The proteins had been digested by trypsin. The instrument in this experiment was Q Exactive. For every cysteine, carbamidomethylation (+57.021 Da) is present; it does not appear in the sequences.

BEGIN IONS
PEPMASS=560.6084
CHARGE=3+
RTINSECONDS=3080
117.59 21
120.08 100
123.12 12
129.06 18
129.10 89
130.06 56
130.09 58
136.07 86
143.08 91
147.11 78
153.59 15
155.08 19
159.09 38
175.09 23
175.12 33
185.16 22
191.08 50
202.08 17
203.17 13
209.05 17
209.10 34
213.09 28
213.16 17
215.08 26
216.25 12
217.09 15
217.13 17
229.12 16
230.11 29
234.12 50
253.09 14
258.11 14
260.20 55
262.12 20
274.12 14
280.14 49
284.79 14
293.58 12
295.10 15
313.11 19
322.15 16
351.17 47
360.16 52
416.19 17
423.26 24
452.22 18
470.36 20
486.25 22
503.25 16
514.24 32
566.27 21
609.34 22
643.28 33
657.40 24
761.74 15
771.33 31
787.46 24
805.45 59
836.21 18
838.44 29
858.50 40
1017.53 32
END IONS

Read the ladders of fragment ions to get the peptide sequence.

The neutral mass of the precursor (m/z 560.6084, 3+) is 1678.803 Da.

y ions: C-terminus first, starting mass water plus a proton (19.018):
y1 147.11: +128.09 = K
y2 260.20: +113.09 = L/I
y3 423.26: +163.06 = Y
y4 609.34: +186.08 = W
y6 838.44: +229.10 = perhaps Q + T (order unknown)
From the final y ion to the full peptide (MH+): 841.37 = residues not identified by this step

Series: b; read from: N-terminus; start: a proton (1.007):
b2 143.08: +142.07 = a mass that would fit A + A
b3 280.14: +137.06 = H
b4 351.17: +71.03 = A
b5 514.24: +163.07 = Y
b6 643.28: +129.04 = E
b7 771.33: +128.05 = Q

Across the two ladders, b 771.33 to the complement of y 838.44: 71.05 = A

Together the steps give [gap 142.07]HAYEQA[gap 229.10]WYLK, with each open stretch written as its mass. Each L may be isoleucine.

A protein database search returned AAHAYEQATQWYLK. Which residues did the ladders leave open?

142.07 Da is AA, whose residues add up to 142.074.
229.10 Da is TQ, whose residues add up to 229.106.
Total: 1678.810 Da calculated, 1678.803 Da from the precursor.

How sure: confident
Fragment matches: 147.11 -> y1+, 260.20 -> y2+, 423.26 -> y3+, 609.34 -> y4+, 838.44 -> y6+, 143.08 -> b2+, 280.14 -> b3+, 351.17 -> b4+, 514.24 -> b5+, 643.28 -> b6+, 771.33 -> b7+, 129.10 -> y1-H2O+, 130.09 -> y1-NH3+, 486.25 -> a5+, 416.19 -> TQW internal, 136.07 -> immonium Y, 159.09 -> immonium W